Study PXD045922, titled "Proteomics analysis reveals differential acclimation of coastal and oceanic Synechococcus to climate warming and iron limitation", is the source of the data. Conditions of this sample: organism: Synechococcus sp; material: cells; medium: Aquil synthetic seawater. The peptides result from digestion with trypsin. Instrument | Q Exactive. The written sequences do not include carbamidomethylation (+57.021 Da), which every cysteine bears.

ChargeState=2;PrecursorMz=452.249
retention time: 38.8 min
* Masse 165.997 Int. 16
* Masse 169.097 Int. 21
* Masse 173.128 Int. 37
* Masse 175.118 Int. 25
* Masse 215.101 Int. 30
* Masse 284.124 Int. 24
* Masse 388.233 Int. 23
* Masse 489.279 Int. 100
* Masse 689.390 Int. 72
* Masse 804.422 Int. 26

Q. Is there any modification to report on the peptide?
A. No reportable modification.

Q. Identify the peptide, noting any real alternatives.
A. VDSITVGGR
Confidence: almost certain

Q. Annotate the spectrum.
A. 175.118 y1, 215.101 b2, 284.124 b3-H2O, 388.233 y4, 489.279 y5, 689.390 y7, 804.422 y8